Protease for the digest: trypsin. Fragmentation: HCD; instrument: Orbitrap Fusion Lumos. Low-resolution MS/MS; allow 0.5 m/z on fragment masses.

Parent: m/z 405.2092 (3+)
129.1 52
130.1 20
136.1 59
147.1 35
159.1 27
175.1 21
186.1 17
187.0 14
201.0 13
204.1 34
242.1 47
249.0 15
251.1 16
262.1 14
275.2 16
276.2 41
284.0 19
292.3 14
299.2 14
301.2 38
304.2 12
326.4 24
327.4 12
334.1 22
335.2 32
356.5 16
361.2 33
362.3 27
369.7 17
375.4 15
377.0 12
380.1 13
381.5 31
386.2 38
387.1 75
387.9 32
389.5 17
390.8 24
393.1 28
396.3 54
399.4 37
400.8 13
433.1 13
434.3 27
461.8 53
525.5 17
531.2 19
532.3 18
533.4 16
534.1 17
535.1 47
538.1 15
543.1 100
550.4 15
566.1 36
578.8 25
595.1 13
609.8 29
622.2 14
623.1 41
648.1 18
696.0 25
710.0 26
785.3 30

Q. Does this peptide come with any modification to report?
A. No modifications to list.

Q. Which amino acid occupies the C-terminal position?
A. Residue: lysine (K).

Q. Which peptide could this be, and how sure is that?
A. GAYHHITVMGK
ID confidence: confident

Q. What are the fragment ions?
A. 147.1 (y1), 204.1 (y2), 335.2 (y3), 434.3 (y4), 393.1 (y7²⁺), 461.8 (y8²⁺), 543.1 (y9²⁺), 578.8 (y10²⁺), 386.2 (y10³⁺), 129.1 (b2), 390.8 (b7²⁺), 186.1 (y2-H2O), 399.4 (precursor-H2O³⁺), 136.1 (imm(Y))

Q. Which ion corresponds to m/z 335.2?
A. m/z 335.2 is identified as y3, representing the last 3 residues (MGK), charge 1+.

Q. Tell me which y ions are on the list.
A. y1, y2, y3, y4, y7, y8, y9 and y10.

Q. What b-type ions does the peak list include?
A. b2 and b7.

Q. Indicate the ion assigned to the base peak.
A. m/z 543.1 is y9²⁺: the last 9 residues (YHHITVMGK), charge 2+.